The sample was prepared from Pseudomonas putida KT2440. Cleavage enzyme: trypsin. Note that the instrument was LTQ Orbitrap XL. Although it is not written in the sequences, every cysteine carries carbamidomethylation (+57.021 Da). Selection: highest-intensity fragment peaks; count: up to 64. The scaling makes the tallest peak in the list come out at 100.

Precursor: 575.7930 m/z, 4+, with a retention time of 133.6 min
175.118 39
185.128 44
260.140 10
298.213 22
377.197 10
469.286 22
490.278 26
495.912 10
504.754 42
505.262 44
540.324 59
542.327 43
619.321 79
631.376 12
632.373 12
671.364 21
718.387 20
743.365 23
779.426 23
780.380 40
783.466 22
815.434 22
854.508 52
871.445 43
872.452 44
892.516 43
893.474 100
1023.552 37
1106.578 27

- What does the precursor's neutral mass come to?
  2299.143 Da; that is (m/z − 1.00728) times 4.

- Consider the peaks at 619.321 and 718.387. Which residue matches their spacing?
  The gap is 99.066, which matches valine (V), residue mass 99.068.

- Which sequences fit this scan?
  RLQAAMAEHWPHGPVEIAMR
Est. probability: 99%

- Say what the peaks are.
  y1 175.118, internal-IA 185.128, y3 377.197, b4 469.286, y4 490.278, b13^3+ 495.912, b9^2+ 504.754, y9^2+ 505.262, b5 540.324, y5 619.321, b6 671.364, y6 718.387, b13^2+ 743.365, y7 815.434, b8 871.445, y8 872.452, y10 1106.578

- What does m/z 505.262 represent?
  Identity of m/z 505.262: y9^2+ - the last 9 residues (HGPVEIAMR), charge 2+.

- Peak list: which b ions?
  b4, b5, b6, b8, b9 and b13.

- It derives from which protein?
  Ferrochelatase (hemH, Q88PV4), residues 79 to 98.

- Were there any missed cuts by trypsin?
  The number of missed sites is 1: after R1.